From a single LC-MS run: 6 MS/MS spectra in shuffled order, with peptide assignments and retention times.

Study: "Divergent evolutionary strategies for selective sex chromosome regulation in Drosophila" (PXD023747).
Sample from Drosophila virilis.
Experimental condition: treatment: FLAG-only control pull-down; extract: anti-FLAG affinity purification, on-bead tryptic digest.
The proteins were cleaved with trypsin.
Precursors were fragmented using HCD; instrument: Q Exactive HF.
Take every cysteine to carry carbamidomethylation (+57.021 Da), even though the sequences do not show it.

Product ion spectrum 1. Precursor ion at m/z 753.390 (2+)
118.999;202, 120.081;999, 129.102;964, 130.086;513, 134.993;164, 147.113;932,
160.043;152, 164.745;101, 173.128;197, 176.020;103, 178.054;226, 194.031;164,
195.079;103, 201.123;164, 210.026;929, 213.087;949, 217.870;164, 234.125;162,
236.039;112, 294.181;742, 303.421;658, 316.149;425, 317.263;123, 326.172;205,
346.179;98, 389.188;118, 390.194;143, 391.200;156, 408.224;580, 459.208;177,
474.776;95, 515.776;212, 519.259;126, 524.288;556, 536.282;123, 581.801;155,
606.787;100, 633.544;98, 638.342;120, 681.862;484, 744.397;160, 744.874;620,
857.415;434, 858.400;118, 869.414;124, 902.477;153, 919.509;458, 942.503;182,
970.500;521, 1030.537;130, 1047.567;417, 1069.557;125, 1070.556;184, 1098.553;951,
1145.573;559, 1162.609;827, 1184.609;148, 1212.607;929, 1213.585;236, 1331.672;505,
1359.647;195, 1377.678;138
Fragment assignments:
  147.113 y1 +K
  294.181 y2 +F
  408.224 y3 +N
  536.282 y4 +Q
  919.509 y7 +NRL
  1047.567 y8 +Q
  524.288 y8++
  581.801 y9++ +D
  638.342 y10++ +L
  681.862 y11++ +S
  459.208 b4
  857.415 b7 +QNR
  970.500 b8 +L
  1098.553 b9 +Q
  129.102 y1-H2O
  130.086 y1-NH3
  391.200 y3-NH3
  519.259 y4-NH3
  902.477 y7-NH3
  1030.537 y8-NH3
  515.776 y8-NH3++
  1145.573 y9-NH3
  213.087 b2-H2O
  326.172 b3-H2O
  942.503 a8
  1070.556 a9
  744.874 parent-NH3++
  173.128 internal SL-CO
  201.123 internal SL
  316.149 internal SLD
  120.081 F immonium
Potential peptides:
1) [+42.0106]-TSLDQNRLQNFK (near certain, 99%)
Recorded at 54.0 min

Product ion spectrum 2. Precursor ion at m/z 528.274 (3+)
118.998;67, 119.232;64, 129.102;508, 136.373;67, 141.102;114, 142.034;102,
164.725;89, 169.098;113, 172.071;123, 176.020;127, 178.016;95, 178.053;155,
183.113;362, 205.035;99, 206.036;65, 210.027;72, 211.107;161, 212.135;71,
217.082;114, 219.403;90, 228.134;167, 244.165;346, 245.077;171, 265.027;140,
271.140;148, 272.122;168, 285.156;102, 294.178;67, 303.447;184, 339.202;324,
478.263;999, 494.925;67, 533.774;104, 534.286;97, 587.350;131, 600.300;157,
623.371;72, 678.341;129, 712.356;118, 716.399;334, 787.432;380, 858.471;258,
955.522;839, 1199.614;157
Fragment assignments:
  244.165 y2 +PK
  587.350 y5 +SKQ
  294.178 y5++
  716.399 y6 +E
  787.432 y7 +A
  858.471 y8 +A
  955.522 y9 +P
  478.263 y9++
  600.300 y11++ +DE
  678.341 y13++ +GV
  228.134 b2 +LN
  285.156 b3 +G
  129.102 y1-H2O
  533.774 y10-H2O++
  211.107 b2-NH3
  141.102 internal PA-CO
  169.098 internal PA
  172.071 internal NG
  217.082 internal ES
  245.077 internal DE
  271.140 internal NGV
  272.122 internal GVD
Potential peptides:
1) LNGVDEPAAESKQPK (near certain, 99%)
Recorded at 42.8 min

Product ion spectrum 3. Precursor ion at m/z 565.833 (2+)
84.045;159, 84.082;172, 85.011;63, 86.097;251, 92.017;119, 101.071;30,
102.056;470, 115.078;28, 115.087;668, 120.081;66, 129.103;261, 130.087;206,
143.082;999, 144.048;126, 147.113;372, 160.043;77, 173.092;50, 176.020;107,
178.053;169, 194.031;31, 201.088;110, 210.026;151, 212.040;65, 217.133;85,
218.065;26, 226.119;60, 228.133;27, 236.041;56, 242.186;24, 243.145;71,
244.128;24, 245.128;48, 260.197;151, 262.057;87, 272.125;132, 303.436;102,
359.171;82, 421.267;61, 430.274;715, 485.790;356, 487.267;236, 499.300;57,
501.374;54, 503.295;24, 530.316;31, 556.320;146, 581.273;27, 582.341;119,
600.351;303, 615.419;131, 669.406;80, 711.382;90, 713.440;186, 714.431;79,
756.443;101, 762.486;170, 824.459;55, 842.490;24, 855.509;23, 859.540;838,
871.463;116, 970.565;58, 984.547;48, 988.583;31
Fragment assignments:
  147.113 y1 +K
  260.197 y2 +I
  501.374 y4 +KI
  615.419 y5 +N
  762.486 y6 +F
  859.540 y7 +P
  430.274 y7++
  988.583 y8 +E
  530.316 y9++ +A
  143.082 b2 +AA
  272.125 b3 +E
  871.463 b8
  984.547 b9 +I
  129.103 y1-H2O
  130.087 y1-NH3
  242.186 y2-H2O
  970.565 y8-H2O
  485.790 y8-H2O++
  115.087 a2
  244.128 a3
  173.092 internal AE-CO
  201.088 internal AE
  217.133 internal PF-CO
  243.145 internal NK
  245.128 internal PF
  359.171 internal PFN
  487.267 internal PFNK
  503.295 internal FNKI
  600.351 internal PFNKI
  84.045 E-H2O immonium
  84.082 K-NH3 immonium
  86.097 L/I immonium
  102.056 E immonium
  120.081 F immonium
Potential peptides:
1) AAEPFNKIIK (near certain, 99%)
Recorded at 51.0 min

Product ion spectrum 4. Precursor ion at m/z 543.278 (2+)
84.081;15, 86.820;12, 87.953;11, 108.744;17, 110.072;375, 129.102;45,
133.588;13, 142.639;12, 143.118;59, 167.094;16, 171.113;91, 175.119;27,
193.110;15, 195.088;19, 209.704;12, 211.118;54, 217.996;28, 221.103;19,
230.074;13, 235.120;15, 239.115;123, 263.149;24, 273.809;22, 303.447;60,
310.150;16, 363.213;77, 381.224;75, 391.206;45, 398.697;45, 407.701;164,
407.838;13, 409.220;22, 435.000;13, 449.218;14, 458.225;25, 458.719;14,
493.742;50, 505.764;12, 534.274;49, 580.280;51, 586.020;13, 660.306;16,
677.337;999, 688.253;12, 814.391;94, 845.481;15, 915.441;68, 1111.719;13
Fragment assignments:
  175.119 y1 +R
  580.280 y4 +NYQ
  677.337 y5 +P
  814.391 y6 +H
  407.701 y6++
  915.441 y7 +T
  458.225 y7++
  493.742 y8++ +A
  171.113 b2 +VA
  409.220 b4 +TH
  449.218 y3-NH3
  660.306 y5-NH3
  391.206 b4-H2O
  143.118 a2
  381.224 a4
  534.274 parent-H2O++
  211.118 internal TH-CO
  221.103 internal TH-H2O
  235.120 internal HP
  239.115 internal TH
  310.150 internal ATH
  110.072 H immonium
Potential peptides:
1) VATHPNYQR (near certain, 99%)
Recorded at 26.7 min

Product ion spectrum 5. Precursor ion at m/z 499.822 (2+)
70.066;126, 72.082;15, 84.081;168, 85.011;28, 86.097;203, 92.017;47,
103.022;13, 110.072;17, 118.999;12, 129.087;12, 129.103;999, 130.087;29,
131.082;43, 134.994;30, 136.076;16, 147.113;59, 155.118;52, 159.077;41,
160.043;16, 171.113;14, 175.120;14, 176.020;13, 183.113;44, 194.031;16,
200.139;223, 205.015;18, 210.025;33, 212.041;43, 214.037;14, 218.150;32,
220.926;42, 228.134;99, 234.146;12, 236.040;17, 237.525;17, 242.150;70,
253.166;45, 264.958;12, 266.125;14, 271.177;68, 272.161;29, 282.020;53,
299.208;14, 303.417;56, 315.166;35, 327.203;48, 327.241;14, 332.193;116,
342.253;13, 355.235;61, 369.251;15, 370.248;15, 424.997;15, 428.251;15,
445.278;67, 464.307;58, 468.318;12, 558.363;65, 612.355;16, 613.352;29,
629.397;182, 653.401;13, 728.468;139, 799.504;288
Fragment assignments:
  147.113 y1 +K
  218.150 y2 +A
  332.193 y3 +N
  445.278 y4 +L
  558.363 y5 +L
  629.397 y6 +A
  728.468 y7 +V
  799.504 y8 +A
  464.307 y9++ +K
  200.139 b2 +AK
  271.177 b3 +A
  370.248 b4 +V
  129.103 y1-H2O
  130.087 y1-NH3
  315.166 y3-NH3
  428.251 y4-NH3
  183.113 b2-NH3
  253.166 b3-H2O
  342.253 a4
  171.113 internal AV
  228.134 internal LN
  242.150 internal AVA
  299.208 internal KAV
  355.235 internal AVAL
  72.082 V immonium
  84.081 K-NH3 immonium
  86.097 L/I immonium
Potential peptides:
1) AKAVALLNAK (near certain, 99%)
Recorded at 45.1 min

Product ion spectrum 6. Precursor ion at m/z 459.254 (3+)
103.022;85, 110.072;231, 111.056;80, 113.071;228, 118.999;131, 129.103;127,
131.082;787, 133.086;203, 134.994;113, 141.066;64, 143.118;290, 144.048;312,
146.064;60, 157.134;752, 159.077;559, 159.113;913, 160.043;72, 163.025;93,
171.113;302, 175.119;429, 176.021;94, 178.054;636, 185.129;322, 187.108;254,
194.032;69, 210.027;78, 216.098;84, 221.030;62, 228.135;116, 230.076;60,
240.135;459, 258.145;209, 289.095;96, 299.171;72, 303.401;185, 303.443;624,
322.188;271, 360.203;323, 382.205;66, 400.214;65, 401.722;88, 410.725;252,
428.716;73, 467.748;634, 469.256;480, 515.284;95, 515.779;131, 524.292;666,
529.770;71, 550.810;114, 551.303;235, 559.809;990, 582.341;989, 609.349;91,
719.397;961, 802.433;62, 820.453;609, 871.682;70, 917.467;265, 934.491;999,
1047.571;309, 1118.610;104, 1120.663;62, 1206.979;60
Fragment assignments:
  175.119 y1 +R
  322.188 y2 +F
  469.256 y3 +F
  582.341 y4 +L
  719.397 y5 +H
  360.203 y5++
  820.453 y6 +T
  410.725 y6++
  934.491 y7 +N
  467.748 y7++
  1047.571 y8 +L
  524.292 y8++
  1118.610 y9 +A
  559.809 y9++
  609.349 y10++ +V
  159.077 b2 +AS
  258.145 b3 +V
  802.433 y6-H2O
  401.722 y6-H2O++
  917.467 y7-NH3
  515.284 y8-H2O++
  515.779 y8-NH3++
  550.810 y9-H2O++
  141.066 b2-H2O
  240.135 b3-H2O
  131.082 a2
  143.118 internal VA-CO
  157.134 internal AL-CO
  159.113 internal SV-CO
  171.113 internal VA
  185.129 internal AL
  187.108 internal SV
  216.098 internal NT
  228.135 internal LN
  299.171 internal ALN
  110.072 H immonium
Potential peptides:
1) ASVALNTHLFFR (near certain, 99%)
Recorded at 60.7 min